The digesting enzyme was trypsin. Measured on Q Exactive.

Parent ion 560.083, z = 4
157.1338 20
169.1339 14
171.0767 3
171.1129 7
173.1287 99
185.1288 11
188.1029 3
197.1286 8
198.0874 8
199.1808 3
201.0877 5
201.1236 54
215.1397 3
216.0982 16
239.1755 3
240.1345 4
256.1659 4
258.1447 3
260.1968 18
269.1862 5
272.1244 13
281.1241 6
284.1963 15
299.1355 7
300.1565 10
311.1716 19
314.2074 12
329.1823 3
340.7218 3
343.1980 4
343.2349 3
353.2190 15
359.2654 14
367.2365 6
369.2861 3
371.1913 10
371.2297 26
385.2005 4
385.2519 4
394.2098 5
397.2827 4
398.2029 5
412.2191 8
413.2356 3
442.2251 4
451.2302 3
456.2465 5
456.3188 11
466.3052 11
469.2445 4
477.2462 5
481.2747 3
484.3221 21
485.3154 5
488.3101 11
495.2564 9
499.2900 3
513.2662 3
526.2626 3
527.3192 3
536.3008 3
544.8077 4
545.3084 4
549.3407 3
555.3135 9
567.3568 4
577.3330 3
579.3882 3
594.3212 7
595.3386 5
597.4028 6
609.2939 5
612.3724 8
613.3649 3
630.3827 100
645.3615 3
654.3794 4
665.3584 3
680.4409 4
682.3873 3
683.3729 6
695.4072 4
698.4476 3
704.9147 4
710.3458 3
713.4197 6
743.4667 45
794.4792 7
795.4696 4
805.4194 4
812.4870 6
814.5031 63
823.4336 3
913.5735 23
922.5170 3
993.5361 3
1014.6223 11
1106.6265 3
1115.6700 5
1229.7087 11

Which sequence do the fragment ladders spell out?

Precursor m/z 560.083, charge 4+, neutral mass 2236.303 Da.

y series, read from the C-terminus, starting from water plus a proton (19.018):
y2 260.1968: +241.1790 = a gap that fits K + L/I (order open)
y3 359.2654: +99.0686 = V
y4 488.3101: +129.0447 = E
y6 630.3827: +142.0726 = possibly A + A
y7 743.4667: +113.0840 = L/I
y8 814.5031: +71.0364 = A
y9 913.5735: +99.0704 = V
y10 1014.6223: +101.0488 = T
y11 1115.6700: +101.0477 = T
y12 1229.7087: +114.0387 = N
Delta (MH+ - last y): 1007.60 = a gap of unknown composition

Beginning at a proton (1.007), read the b ions from the N-terminus:
b2 201.1236: +200.1163 = a gap that fits L/I + S, or T + V (order open)
b3 314.2074: +113.0838 = L/I
b4 371.2297: +57.0223 = G
b6 597.4028: +226.1731 = possibly L/I + L/I
b7 698.4476: +101.0448 = T
b8 812.4870: +114.0394 = N

The complement of y 1229.7087 lies 196.12 from b 812.4870: a gap that fits P + V (order open)

The steps fix [200.1163 Da]LG[226.1731 Da]TN[196.12 Da]NTTVAL[142.0726 Da]EV[241.1790 Da], where a mass stands for residues that they leave open. L = Leu or Ile.

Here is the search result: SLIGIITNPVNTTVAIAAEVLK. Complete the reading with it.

200.1163: SL, 200.116 by calculation
226.1731: II, 226.168 by calculation
196.12: PV, 196.121 by calculation
142.0726: AA, 142.074 by calculation
241.1790: LK, 241.179 by calculation
Its calculated mass is 2236.304 Da, and the precursor gives 2236.303.

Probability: 99%
Fragment annotation: 157.13 AI-CO internal; 169.13 PV-CO internal; 171.11 IG internal; 173.13 a(2); 185.13 AI internal; 188.10 TN-CO internal; 197.13 PV internal; 198.09 TN-H2O internal; 201.09 AE internal; 201.12 b(2); 215.14 IT internal; 216.10 TN internal; 256.17 AIA internal; 260.20 y(2); 272.12 AAE internal; 284.20 LIG internal; 300.16 AEV internal; 311.17 NPV internal; 314.21 b(3); 329.18 ITN internal; 343.23 a(4); 353.22 b(4)-H2O; 359.27 y(3); 371.19 AAEV internal; 371.23 b(4); 397.28 LIGI internal; 412.22 TNPV internal; 413.24 AEVL internal; 466.31 b(5)-H2O; 488.31 y(4); 513.27 PVNTT internal; 579.39 b(6)-H2O; 597.40 b(6); 612.37 y(6)-H2O; 630.38 y(6); 680.44 b(7)-H2O; 698.45 b(7); 713.42 y(14)++; 743.47 y(7); 794.48 b(8)-H2O; 795.47 b(8)-NH3; 812.49 b(8); 814.50 y(8); 913.57 y(9); 1014.62 y(10); 1115.67 y(11); 1229.71 y(12)